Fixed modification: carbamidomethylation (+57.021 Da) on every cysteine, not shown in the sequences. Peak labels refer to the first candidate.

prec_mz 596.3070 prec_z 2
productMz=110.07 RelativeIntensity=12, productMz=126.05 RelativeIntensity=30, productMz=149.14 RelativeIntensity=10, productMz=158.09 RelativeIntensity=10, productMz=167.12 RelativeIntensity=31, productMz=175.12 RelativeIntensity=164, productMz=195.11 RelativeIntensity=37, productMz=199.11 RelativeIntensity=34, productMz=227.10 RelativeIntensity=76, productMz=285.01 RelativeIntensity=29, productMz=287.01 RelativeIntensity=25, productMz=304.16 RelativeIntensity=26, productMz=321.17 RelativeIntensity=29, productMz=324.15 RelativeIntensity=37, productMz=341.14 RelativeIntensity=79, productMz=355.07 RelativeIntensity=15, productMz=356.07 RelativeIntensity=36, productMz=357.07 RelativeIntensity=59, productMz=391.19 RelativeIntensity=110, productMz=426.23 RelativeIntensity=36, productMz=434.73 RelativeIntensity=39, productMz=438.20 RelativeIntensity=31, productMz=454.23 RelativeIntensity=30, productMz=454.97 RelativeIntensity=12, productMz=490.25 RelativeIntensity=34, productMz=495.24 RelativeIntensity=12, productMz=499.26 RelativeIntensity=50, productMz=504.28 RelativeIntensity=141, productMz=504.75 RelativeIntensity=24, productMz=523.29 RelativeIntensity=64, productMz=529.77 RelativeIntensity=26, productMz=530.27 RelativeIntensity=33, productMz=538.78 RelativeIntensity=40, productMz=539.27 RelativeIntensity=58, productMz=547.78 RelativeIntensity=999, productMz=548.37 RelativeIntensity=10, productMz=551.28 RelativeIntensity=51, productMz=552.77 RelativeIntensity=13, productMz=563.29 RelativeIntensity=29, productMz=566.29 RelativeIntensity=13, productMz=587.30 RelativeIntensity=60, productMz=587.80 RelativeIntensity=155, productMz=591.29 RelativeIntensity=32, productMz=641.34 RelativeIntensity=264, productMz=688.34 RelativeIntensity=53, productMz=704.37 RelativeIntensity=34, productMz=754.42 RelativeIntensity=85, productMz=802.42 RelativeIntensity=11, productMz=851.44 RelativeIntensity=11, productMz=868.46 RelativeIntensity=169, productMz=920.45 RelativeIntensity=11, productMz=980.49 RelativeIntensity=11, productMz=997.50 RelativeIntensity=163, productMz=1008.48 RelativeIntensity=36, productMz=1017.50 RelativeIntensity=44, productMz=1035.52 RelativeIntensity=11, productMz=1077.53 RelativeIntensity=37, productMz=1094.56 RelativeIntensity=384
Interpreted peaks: y9^2+ at 547.78, y9 at 1094.56, y5 at 641.34, y7 at 868.46, y1 at 175.12, y8 at 997.50, p-NH3^2+ at 587.80, y4 at 504.28, y3 at 391.19, y6 at 754.42, internal PEN at 341.14, internal PE at 227.10, a5 at 523.29, p-H2O^2+ at 587.30, y9-NH3^2+ at 539.27, b6 at 688.34, b5 at 551.28, y8^2+ at 499.26, b9 at 1017.50, y9-H2O^2+ at 538.78, y7^2+ at 434.73, b3 at 324.15, b2 at 195.11, y9-NH3 at 1077.53, internal PENLHL at 704.37, internal PE-CO at 199.11, y8-H2O^2+ at 490.25, internal PENLH at 591.29, a2 at 167.12, b4 at 438.20, internal PENL at 454.23, y5^2+ at 321.17, y2 at 304.16, imm H at 110.07, y7-NH3 at 851.44, y1-NH3 at 158.09
Peptide candidates:
1. PPENLHLSER	99%
Elemental formula: C51H82N16O17
Calculated mass: 1190.6044 Da
Mass error: -4.1 ppm
Explained intensity: 88%
Protein: Neural cell adhesion molecule L1-like protein (CHL1, O00533)
Protein's organism: Homo sapiens

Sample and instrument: In terms of species, the sample is from Homo sapiens. Fragmentation type: HCD.